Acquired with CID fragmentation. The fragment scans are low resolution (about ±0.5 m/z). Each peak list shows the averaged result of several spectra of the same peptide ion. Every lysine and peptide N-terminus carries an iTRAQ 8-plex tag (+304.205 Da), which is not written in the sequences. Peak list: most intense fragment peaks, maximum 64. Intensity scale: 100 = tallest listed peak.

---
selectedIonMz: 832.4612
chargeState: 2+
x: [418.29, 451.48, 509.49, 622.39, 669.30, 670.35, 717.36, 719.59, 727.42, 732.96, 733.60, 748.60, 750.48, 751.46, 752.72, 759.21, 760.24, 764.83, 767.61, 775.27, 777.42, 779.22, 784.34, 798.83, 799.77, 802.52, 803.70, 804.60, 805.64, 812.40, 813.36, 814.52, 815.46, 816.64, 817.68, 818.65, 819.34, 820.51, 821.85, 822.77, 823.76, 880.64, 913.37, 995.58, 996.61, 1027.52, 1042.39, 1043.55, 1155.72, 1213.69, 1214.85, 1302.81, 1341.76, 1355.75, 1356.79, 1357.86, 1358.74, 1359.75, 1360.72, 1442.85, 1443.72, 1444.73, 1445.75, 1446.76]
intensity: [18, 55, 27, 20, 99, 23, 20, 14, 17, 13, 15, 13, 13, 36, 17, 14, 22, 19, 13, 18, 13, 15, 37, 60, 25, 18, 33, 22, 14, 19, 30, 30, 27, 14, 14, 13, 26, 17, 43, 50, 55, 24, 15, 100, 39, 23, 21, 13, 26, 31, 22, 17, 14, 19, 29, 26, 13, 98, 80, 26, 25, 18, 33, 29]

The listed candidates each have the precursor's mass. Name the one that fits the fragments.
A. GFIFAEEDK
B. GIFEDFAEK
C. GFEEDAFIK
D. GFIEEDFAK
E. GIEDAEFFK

D.

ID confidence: 0.99
Assigned peaks: 451.48 y_1; 509.49 b_2; 622.39 b_3; 669.30 y_3; 670.35 y_3 isotope; 733.60 b_4-H2O; 751.46 b_4; 784.34 y_4; 823.76 precursor-H2O++; 880.64 b_5; 913.37 y_5; 995.58 b_6; 996.61 b_6 isotope; 1042.39 y_6; 1043.55 y_6 isotope; 1155.72 y_7; 1213.69 b_8; 1214.85 b_8 isotope; 1302.81 y_8